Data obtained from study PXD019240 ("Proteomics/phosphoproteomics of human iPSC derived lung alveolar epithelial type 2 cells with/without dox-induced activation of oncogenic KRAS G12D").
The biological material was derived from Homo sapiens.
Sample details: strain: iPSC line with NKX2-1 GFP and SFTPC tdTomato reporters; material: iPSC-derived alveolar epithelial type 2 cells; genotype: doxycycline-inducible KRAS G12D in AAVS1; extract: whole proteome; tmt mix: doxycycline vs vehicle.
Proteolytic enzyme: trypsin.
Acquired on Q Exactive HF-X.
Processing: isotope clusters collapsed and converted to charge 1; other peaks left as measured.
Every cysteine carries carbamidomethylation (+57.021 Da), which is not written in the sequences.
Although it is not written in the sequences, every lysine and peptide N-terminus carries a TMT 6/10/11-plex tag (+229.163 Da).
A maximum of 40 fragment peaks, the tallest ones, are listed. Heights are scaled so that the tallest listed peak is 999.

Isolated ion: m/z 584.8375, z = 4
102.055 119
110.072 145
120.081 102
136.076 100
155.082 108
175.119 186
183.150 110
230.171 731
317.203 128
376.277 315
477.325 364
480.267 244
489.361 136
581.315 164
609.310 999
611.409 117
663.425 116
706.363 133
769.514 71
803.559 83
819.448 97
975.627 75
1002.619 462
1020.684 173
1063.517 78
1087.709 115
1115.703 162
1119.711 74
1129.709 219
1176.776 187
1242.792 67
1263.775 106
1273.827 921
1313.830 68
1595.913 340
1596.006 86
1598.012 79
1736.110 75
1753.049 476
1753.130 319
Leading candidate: SYEPLEDPGVKSVTK - 99%
Modifications: only the fixed ones
Molecular formula: C97[13C]12H177N20[15N]3O32
Monoisotopic mass: 2335.3244 Da
Intensity explained: 59%
Backbone bonds with an ion: 11 of 14
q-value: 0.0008
From protein: Transaldolase (TALDO1, P37837)
Position in protein: 205-219
Organism: Homo sapiens
Observed mass: 2335.321 Da
What each peak is:
102.06 → imm E
136.08 → imm Y
155.08 → int(PG)
230.17 → whole tag
317.20 → b1
376.28 → y1
477.33 → y2
480.27 → b2
581.32 → a3
609.31 → b3
611.41 → int(PGVK)
663.43 → y4
706.36 → b4
819.45 → b5
1020.68 → y5
1063.52 → b7
1176.78 → y7
1273.83 → y8